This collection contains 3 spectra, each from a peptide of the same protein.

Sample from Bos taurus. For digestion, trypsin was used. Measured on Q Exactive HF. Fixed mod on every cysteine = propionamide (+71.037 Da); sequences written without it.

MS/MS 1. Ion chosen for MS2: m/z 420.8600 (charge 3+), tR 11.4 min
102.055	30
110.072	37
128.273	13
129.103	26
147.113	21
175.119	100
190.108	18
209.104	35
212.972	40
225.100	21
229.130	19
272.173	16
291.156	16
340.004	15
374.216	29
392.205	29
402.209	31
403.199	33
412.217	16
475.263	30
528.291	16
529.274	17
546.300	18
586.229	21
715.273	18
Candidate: SHVM[+15.9949]DEATAQR (high, 99%)
Fragment ions: imm E (102.055); imm H (110.072); y1 (175.119); b2 (225.100); y4-18(2+) (229.130); y3 (374.216); y4 (475.263); y5-18 (528.291); y5-17 (529.274); y5 (546.300); b5 (586.229); b6 (715.273)

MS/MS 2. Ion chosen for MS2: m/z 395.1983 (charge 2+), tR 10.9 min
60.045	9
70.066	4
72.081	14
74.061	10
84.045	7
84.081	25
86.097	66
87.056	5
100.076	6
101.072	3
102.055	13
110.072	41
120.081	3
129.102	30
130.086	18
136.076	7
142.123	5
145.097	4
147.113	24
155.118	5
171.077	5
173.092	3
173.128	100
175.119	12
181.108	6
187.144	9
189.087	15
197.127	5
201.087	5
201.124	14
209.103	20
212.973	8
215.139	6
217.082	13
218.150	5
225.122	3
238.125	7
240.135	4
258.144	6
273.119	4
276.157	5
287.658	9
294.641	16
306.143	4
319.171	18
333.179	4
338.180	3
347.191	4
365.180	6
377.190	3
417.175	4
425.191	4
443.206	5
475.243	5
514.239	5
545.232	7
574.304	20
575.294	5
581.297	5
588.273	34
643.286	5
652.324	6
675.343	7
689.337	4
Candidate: HASFAEK (high, 99%)
Fragment ions: imm S (60.045); imm E-18 (84.045); imm K-17 (84.081); imm E (102.055); imm H (110.072); imm F (120.081); y1-18 (129.102); y1-17 (130.086); y1 (147.113); a2 (181.108); b2 (209.103); y2-18 (258.144); y2 (276.157); internal ASF (306.143); y3 (347.191); b4-18 (425.191); b4 (443.206); b5 (514.239); y5 (581.297); b6 (643.286); y6 (652.324)

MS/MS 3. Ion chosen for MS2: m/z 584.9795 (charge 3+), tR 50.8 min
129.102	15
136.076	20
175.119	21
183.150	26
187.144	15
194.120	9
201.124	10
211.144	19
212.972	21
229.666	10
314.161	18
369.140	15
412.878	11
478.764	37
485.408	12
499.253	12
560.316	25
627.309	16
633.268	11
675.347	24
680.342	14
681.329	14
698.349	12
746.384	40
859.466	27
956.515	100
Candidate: QEQIQAVPLADSQAVR (high, 99%)
Fragment ions: y1 (175.119); internal PL-28 (183.150); internal PL (211.144); b3-17 (369.140); y9(2+) (478.764); b4 (499.253); y5 (560.316); b5 (627.309); y6 (675.347); b6-18 (680.342); b6-17 (681.329); b6 (698.349); y7 (746.384); y8 (859.466); y9 (956.515)

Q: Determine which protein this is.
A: Plectin (PLEC, A0A3Q1MRS3).